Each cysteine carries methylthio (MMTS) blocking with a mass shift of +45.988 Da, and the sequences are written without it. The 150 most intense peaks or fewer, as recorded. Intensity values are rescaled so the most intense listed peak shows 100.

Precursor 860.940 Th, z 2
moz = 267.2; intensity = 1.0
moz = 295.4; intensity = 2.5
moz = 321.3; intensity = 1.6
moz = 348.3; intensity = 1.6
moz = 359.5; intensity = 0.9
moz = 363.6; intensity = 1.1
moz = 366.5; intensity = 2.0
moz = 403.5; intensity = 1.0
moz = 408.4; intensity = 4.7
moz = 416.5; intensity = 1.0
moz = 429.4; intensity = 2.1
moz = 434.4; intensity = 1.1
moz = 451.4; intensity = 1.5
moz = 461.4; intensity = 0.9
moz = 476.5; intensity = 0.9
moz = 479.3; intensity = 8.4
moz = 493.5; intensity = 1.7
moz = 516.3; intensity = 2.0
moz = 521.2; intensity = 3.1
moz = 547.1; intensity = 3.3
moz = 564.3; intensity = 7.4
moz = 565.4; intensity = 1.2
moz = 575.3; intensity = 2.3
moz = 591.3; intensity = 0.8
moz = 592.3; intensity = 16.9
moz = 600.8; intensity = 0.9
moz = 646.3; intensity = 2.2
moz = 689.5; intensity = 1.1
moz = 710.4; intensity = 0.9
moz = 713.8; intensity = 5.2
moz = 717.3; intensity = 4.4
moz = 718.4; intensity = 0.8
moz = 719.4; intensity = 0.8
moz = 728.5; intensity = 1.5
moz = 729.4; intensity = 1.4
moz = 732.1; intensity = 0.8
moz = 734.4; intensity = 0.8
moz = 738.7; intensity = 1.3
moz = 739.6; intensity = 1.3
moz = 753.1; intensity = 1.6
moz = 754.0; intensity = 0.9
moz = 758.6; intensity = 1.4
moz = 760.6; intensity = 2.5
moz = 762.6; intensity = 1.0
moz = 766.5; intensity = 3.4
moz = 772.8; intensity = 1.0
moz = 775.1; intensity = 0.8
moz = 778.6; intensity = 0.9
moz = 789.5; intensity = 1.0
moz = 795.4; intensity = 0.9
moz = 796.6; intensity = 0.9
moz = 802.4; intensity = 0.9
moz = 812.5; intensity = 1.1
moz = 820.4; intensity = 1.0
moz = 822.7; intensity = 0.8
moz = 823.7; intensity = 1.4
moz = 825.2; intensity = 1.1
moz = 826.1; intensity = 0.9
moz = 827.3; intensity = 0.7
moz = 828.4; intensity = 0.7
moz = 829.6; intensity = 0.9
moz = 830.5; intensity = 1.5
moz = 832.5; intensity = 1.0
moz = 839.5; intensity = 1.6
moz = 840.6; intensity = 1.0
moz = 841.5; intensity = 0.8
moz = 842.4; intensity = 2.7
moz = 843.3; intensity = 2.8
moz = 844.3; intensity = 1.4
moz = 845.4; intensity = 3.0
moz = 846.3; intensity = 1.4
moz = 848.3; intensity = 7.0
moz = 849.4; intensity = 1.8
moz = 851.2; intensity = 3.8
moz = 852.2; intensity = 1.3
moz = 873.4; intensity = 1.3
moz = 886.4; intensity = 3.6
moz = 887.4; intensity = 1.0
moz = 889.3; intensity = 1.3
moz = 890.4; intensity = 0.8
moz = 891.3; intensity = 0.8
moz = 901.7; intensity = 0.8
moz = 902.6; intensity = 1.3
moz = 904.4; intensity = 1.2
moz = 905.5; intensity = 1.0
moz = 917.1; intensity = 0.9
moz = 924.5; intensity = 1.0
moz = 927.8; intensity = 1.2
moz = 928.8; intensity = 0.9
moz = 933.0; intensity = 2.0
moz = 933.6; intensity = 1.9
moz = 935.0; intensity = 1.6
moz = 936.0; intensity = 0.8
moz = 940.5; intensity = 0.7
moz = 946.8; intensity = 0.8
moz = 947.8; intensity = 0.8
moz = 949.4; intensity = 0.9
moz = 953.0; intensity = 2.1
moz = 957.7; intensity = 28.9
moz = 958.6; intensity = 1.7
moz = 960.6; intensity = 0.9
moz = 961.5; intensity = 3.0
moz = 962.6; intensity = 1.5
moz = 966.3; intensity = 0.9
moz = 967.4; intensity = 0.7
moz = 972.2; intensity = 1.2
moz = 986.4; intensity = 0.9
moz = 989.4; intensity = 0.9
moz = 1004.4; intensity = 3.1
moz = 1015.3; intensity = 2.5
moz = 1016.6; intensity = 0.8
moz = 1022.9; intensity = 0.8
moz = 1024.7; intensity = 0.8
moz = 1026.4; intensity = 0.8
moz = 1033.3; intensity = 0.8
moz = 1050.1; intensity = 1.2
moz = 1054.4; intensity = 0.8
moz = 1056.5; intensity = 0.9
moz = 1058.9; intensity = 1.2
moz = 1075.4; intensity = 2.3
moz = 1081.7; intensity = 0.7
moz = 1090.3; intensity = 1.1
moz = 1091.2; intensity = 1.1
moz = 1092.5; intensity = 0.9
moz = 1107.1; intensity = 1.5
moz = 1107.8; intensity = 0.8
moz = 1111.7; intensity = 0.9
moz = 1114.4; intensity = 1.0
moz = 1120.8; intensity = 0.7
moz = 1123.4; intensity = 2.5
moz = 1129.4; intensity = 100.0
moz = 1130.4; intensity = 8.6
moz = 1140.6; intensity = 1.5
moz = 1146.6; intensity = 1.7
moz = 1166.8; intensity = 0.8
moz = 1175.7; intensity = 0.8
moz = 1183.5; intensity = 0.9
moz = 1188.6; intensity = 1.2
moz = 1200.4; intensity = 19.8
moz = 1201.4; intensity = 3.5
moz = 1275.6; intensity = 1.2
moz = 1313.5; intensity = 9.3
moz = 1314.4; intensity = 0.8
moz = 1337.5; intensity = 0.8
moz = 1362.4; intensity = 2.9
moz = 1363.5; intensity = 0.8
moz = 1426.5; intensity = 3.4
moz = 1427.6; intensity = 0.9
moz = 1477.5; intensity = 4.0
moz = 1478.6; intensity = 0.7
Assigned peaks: 521.2 (b4) | 564.3 (a5) | 575.3 (y5) | 592.3 (b5) | 646.3 (y6) | 713.8 (y14(2+)) | 717.3 (y7) | 718.4 (y7 isotope) | 845.4 (a8) | 848.3 (y8) | 849.4 (y8 isotope) | 961.5 (y9) | 962.6 (y9 isotope) | 1004.4 (b9) | 1015.3 (y10-NH3) | 1075.4 (b10) | 1129.4 (y11) | 1130.4 (y11 isotope) | 1200.4 (y12) | 1201.4 (y12 isotope) | 1313.5 (y13) | 1314.4 (y13 isotope) | 1362.4 (b13) | 1363.5 (b13 isotope) | 1426.5 (y14) | 1427.6 (y14 isotope) | 1477.5 (b14) | 1478.6 (b14 isotope)
Potential peptides:
  YMILAPAIMAAESDPK	99%
Modified residues: none | Elemental formula: C77H125N17O23S2 | Monoisotopic mass: 1719.8576 Da | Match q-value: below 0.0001 | Source protein: Myosin heavy chain, muscle (BEMITA_LOCUS1370, A0A9P0A0Z4) | Location: 726-741 | Order not shown by the fragments: Y1-M2, P6-A7, E12-S13, P15-K16

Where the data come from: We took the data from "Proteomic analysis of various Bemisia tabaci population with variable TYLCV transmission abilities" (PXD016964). Species: Bemisia tabaci. Whole-body proteomes of nine laboratory-reared whitefly populations from two cryptic species (MEAM1 and MED) differing in their ability to transmit Tomato yellow leaf curl virus were compared. The aim was to find insect and bacterial symbiont proteins associated with efficient virus transmission, with three biological and three technical replicates per population. The proteins were cleaved with trypsin. MS instrument: LTQ Orbitrap Velos. The fragment scans are low resolution (about ±0.5 m/z).